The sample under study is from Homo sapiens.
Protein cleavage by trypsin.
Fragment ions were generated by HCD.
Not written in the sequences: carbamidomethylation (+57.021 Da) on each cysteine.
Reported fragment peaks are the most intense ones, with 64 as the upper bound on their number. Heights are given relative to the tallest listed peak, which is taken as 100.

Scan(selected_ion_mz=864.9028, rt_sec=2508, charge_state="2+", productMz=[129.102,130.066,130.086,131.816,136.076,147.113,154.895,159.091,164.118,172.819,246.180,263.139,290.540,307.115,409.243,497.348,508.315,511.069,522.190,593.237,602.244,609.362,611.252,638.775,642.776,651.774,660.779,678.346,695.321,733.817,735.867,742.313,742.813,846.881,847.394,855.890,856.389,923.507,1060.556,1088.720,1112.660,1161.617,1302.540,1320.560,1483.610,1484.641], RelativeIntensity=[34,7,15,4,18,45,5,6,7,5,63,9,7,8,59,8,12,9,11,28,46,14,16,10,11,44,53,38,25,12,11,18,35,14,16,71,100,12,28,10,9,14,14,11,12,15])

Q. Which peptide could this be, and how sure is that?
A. EEDGHTHQWTVYVK (99%)

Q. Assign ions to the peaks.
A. 856.389 = parent-NH3²⁺ | 855.890 = parent-H2O²⁺ | 246.180 = y2 | 409.243 = y3 | 660.779 = b11²⁺ | 602.244 = b10-H2O²⁺ | 147.113 = y1 | 651.774 = b11-H2O²⁺ | 678.346 = y11²⁺ | 129.102 = y1-H2O | 1060.556 = y8 | 136.076 = imm(Y) | 742.313 = b12²⁺ | 611.252 = b10²⁺ | 130.086 = y1-NH3 | 1161.617 = y9 | 609.362 = y5 | 1302.540 = b11-H2O | 923.507 = y7 | 1483.610 = b12 | 733.817 = b12-NH3²⁺ | 508.315 = y4 | 1320.560 = b11 | 735.867 = y12²⁺ | 263.139 = internal VY | 159.091 = imm(W)

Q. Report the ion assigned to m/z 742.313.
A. The ion at m/z 742.313 is b12²⁺, corresponding to the first 12 residues (EEDGHTHQWTVY), charge 2+.